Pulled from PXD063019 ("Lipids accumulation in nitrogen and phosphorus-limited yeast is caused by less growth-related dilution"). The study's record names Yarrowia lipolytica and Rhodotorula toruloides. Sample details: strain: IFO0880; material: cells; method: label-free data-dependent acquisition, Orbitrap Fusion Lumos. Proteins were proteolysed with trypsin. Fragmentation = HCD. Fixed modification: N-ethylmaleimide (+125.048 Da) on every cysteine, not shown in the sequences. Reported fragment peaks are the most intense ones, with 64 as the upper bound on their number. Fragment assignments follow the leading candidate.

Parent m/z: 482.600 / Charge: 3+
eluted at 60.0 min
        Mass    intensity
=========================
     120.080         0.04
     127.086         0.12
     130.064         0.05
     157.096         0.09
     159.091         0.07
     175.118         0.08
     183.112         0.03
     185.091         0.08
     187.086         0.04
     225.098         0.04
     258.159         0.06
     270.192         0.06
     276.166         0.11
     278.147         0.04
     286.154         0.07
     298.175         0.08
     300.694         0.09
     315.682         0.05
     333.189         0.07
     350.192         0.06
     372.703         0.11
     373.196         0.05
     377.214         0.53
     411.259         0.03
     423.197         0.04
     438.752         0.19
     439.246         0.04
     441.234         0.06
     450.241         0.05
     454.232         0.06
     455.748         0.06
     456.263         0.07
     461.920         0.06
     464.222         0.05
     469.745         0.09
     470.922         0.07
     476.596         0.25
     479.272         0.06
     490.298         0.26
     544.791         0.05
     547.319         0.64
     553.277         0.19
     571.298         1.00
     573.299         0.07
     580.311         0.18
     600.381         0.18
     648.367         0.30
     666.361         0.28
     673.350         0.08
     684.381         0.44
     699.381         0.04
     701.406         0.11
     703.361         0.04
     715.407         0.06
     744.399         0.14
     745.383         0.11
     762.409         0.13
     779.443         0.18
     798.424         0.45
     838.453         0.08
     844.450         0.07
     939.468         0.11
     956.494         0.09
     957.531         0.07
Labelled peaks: b2-17(2+) at 127.086; imm W at 159.091; y1 at 175.118; b2 at 270.192; y2 at 276.166; b4(2+) at 286.154; y6-18(2+) at 315.682; y7-18(2+) at 372.703; y7-17(2+) at 373.196; y3 at 377.214; b3-17 at 439.246; b7-18(2+) at 441.234; b7(2+) at 450.241; b8-18(2+) at 469.745; precursor-18(3+) at 476.596; y4 at 490.298; y5 at 547.319; b4 at 571.298; y6 at 648.367; b5 at 684.381; y7-18 at 744.399; y7-17 at 745.383; y7 at 762.409; b6 at 798.424; b8-17 at 939.468; b8 at 956.494
Putative IDs: {"RLWDLNTGLTTR": "99%"}
Modified residues: none; Formula: C63H104N20O19; Calculated mass: 1444.7787 Da; Matched intensity: 63%; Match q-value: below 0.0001; Cleavage: one end was not made by the enzyme; Stretches of unproven order: R1-L2, W3-D4